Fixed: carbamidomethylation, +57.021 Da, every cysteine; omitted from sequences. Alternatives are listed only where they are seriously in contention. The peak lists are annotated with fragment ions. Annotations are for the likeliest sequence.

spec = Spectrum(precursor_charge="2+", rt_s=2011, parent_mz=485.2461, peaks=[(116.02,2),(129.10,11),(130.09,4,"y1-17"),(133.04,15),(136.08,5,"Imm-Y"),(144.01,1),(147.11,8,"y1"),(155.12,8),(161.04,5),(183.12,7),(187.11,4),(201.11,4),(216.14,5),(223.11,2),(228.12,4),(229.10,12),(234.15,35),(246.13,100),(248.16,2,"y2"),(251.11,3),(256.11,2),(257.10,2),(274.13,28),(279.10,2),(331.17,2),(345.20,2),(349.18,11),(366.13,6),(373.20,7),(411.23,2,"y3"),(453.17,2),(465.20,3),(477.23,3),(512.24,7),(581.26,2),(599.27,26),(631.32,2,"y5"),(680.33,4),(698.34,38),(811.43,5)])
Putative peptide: (-18.01)-ENLGYYTK
Posterior probability: 0.40
Alternative assignments: none
Neutral mass: 968.478 Da

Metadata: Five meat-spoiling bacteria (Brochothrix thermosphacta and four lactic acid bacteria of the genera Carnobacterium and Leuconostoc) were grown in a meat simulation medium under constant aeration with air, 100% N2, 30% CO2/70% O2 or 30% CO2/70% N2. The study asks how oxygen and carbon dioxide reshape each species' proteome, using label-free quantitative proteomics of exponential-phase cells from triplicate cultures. Proteolysis: trypsin. Note that the data were acquired on Q Exactive HF-X with HCD fragmentation.